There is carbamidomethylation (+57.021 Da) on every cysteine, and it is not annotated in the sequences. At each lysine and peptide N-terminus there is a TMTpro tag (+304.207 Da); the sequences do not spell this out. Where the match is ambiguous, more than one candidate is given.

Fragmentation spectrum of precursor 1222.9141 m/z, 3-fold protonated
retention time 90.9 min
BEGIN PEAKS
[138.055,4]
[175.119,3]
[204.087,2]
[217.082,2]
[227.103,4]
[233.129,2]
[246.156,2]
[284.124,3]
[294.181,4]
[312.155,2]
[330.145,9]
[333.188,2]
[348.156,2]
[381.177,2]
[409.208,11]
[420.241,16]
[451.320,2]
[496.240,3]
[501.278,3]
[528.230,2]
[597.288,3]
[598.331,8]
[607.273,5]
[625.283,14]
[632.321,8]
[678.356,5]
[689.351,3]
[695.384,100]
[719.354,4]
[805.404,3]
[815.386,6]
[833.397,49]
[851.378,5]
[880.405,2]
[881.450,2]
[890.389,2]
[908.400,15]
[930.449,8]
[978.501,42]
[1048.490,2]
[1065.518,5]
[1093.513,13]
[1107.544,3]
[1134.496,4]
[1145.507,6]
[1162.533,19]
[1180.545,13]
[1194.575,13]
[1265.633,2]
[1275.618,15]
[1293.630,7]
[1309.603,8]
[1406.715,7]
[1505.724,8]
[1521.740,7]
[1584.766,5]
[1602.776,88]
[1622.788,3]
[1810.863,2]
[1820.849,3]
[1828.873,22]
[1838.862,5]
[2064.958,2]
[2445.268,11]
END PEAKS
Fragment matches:
m/z 175.119: y1 +R
m/z 246.156: y2 +A
m/z 333.188: y3 +S
m/z 501.278: y5 +PA
m/z 598.331: y6 +P
m/z 695.384: y7 +P
m/z 881.450: y9 +GE
m/z 978.501: y10 +P
m/z 1107.544: y11 +E
m/z 1194.575: y12 +S
m/z 1309.603: y13 +D
m/z 1505.724: y15 +PV
m/z 1602.776: y16 +P
m/z 1828.873: y18 +PE
m/z 420.241: b1 +D
m/z 632.321: b3 +PD
m/z 719.354: b4 +S
m/z 833.397: b5 +N
m/z 930.449: b6 +P
m/z 1093.513: b7 +Y
m/z 1180.545: b8 +S
m/z 1293.630: b9 +L
m/z 1406.715: b10 +L
m/z 1521.740: b11 +D
m/z 1622.788: b12 +T
m/z 1838.862: b14 +SE
m/z 2064.958: b16 +PE
m/z 678.356: y7-17
m/z 1584.766: y16-18
m/z 1810.863: y18-18
m/z 815.386: b5-18
m/z 1162.533: b8-18
m/z 1275.618: b9-18
m/z 1820.849: b14-18
m/z 805.404: a5
m/z 1065.518: a7
m/z 1265.633: a9
m/z 217.082: DT internal
m/z 227.103: EP internal
m/z 284.124: EPG internal
m/z 294.181: PPV internal
m/z 312.155: PVD internal
m/z 330.145: PYS-18 internal
m/z 348.156: PYS internal
m/z 381.177: PGEP internal
m/z 409.208: PPVD internal
m/z 496.240: PPVDS internal
m/z 528.230: PVDSE internal
m/z 625.283: PPVDSE internal
m/z 689.351: PYSLLD internal
Call: DPDSNPYSLLDTSEPEPPVDSEPGEPPPASAR (99%)
Theoretical neutral mass: 3665.7182 Da
Precursor mass error: +0.6 ppm
Backbone bonds with an ion: 25 of 31
Precursor neutral mass: 3665.720 Da

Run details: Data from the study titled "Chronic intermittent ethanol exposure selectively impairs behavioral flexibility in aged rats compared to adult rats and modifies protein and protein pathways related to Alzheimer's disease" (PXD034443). Species of origin: Rattus norvegicus. Sample conditions: material: hippocampus; time: young adult (8 weeks old at start); tmt mix: ethanol gavage and water gavage rats; fraction: 5. Digestion was done with trypsin. Spectrometer: Q Exactive HF.